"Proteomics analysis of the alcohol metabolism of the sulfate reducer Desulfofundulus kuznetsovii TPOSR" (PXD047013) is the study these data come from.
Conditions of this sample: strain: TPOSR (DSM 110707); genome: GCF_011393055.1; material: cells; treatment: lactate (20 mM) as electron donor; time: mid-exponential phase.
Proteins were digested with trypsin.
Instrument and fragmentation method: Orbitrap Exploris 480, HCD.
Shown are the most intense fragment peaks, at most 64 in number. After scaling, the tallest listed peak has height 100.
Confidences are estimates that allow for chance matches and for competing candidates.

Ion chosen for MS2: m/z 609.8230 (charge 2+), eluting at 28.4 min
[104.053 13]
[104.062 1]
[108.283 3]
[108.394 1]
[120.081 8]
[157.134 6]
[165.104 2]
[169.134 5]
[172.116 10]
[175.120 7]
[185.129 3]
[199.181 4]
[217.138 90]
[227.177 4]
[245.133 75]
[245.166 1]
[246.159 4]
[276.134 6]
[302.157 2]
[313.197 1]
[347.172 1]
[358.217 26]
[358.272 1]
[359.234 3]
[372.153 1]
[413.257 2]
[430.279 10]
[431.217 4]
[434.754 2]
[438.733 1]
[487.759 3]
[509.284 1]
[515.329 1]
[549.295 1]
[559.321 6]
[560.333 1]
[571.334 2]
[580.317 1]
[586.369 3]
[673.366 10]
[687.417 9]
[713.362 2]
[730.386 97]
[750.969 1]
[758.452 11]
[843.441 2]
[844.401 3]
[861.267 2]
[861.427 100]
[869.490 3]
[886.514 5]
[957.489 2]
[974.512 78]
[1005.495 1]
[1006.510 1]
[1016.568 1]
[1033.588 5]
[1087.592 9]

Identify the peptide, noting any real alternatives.
MLLMGNEAIAR [99%]

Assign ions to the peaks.
m/z 104.05: M immonium
m/z 157.13: AI-CO internal
m/z 175.12: y1
m/z 185.13: AI internal
m/z 199.18: LL-CO internal
m/z 217.14: a2
m/z 227.18: LL internal
m/z 245.13: b2
m/z 246.16: y2
m/z 302.16: LMG internal
m/z 358.22: b3
m/z 372.15: GNEA internal
m/z 430.28: y4
m/z 431.22: y8++
m/z 487.76: y9++
m/z 559.32: y5
m/z 673.37: y6
m/z 713.36: y7-NH3
m/z 730.39: y7
m/z 844.40: y8-NH3
m/z 861.43: y8
m/z 957.49: y9-NH3
m/z 974.51: y9
m/z 1087.59: y10

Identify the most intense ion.
m/z 861.427 represents y8, namely the last 8 residues (MGNEAIAR), charge 1+.